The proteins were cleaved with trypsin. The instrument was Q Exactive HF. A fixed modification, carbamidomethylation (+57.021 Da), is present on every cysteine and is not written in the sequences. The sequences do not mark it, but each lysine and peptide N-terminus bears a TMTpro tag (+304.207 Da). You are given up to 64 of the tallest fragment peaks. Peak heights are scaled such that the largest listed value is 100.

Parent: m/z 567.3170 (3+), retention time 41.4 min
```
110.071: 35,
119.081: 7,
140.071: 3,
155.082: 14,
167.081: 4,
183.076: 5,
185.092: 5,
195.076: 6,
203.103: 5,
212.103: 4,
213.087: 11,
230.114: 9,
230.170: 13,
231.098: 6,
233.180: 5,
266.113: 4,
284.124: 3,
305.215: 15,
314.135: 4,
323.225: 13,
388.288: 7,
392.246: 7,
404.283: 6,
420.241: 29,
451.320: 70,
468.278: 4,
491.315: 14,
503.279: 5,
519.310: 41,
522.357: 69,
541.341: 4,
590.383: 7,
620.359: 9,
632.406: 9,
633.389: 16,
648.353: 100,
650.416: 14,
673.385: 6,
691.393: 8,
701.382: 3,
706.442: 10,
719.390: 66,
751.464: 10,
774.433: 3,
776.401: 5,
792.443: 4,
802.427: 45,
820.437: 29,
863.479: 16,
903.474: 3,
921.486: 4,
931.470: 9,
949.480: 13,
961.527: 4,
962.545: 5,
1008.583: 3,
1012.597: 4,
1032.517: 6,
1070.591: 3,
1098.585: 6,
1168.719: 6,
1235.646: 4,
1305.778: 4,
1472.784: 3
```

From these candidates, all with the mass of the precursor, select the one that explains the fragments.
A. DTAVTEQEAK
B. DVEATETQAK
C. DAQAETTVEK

The answer is DVEATETQAK, option B.

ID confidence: very strong
Fragment ions:
internal-TE-CO	203.103
internal-TQ-H2O	212.103
internal-TE-H2O	213.087
internal-TQ	230.114
internal-TE	231.098
cleaved tag	305.215
a1+	392.246
b1+	420.241
y1+	451.320
a2+	491.315
b2+	519.310
y2+	522.357
a3+	620.359
y3-H2O+	632.406
y3-NH3+	633.389
b3+	648.353
y3+	650.416
a4+	691.393
b4-H2O+	701.382
b4+	719.390
y4+	751.464
a5+	792.443
b5-H2O+	802.427
b5+	820.437
y5-NH3+	863.479
a6+	921.486
b6-H2O+	931.470
b6+	949.480
b7-H2O+	1032.517